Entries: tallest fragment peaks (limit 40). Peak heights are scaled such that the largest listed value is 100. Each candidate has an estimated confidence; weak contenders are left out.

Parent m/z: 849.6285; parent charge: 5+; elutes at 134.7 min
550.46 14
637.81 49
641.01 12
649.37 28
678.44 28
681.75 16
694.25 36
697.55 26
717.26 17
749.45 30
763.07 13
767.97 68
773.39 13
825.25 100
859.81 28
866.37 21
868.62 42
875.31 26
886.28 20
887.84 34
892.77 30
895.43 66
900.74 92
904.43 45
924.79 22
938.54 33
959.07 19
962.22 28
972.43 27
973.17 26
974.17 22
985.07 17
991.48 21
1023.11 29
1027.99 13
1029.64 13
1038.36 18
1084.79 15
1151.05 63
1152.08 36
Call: [TMT6plex]-K[TMT6plex]LAEEEDLFDSAHPEEGDLDLASESTAHAQSSK[TMT6plex]
How sure: secure
Not ruled out: none found
Chemical formula: C173[13C]12H290N43[15N]3O67; Precursor mass error: +1.1 ppm; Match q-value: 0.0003; Precursor neutral mass: 4243.106 Da; Residues the ladder does not order: K1-E5, E6-L8, F9-D10, A12-H13, P14-E15, E16-L21, A22-A27, S31-K33
Peak identities: 550.46 y3 | 678.44 y4 | 749.45 y5 | 886.28 y6 | 1038.36 y18 2+ | 1151.05 y20 2+ | 866.37 y23 3+ | 1029.64 b5 | 694.25 b8 2+ | 825.25 b10 2+ | 868.62 b11 2+ | 938.54 b21 3+ | 637.81 b7 2+ or y10 2+ | 900.74 b4 or b20 3+ | 904.43 b12 2+ or y24 3+

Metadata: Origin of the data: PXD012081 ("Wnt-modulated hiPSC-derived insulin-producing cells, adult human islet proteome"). Species: Homo sapiens. Recorded for this sample: run type: fraction series; material: hiPSC-derived pancreatic endocrine cells and adult pancreatic islets (mixed in TMT pool); extract: basic pH reversed-phase peptide fraction. Digestion enzyme: trypsin. Spectra were recorded on Orbitrap Fusion using CID fragmentation. MS2 resolution: low (0.5 m/z tolerance).